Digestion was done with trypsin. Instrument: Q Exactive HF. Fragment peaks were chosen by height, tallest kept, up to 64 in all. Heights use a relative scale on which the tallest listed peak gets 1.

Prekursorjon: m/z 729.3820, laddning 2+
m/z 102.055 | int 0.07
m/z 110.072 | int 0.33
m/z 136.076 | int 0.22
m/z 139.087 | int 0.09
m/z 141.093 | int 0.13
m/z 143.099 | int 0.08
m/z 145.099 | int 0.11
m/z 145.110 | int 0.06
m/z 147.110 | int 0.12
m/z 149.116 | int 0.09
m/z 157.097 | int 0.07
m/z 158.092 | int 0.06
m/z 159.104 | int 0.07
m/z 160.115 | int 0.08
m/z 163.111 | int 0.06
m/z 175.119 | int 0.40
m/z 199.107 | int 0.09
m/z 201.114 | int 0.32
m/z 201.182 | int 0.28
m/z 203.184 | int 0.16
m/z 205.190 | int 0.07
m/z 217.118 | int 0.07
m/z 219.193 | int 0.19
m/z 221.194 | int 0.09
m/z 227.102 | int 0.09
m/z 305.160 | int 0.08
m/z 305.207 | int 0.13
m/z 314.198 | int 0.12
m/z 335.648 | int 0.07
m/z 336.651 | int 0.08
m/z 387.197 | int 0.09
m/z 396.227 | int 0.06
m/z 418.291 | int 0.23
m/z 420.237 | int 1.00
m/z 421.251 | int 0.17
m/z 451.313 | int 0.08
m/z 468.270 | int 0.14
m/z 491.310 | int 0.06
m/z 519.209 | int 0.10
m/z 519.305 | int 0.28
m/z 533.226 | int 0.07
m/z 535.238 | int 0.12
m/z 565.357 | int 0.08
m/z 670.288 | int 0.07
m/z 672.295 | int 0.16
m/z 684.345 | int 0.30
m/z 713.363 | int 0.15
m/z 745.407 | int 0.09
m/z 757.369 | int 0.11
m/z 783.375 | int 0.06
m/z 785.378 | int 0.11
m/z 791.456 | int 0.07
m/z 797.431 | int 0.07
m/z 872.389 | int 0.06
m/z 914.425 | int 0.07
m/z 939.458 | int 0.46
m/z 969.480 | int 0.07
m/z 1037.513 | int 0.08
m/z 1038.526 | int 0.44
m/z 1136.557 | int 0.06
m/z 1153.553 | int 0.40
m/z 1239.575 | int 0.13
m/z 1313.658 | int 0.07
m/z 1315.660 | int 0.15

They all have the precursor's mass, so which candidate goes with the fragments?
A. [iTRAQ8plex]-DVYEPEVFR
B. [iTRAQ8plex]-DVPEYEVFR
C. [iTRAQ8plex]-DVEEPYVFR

B
In terms of matched b and y ions, the counts are 8 for A, 10 for B and 8 for C.

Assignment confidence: 0.99
Peak labels: {"y1": 175.119, "y3": 421.251, "y5": 713.363, "y7": 939.458, "y8": 1038.526, "b1": 420.237, "b2": 519.305, "b4": 745.407, "b6": 1037.513, "b7": 1136.557, "y1-NH3": 158.092, "y2-NH3": 305.160, "a2": 491.310, "int. PEYE": 519.209, "immonium E": 102.055, "immonium Y": 136.076}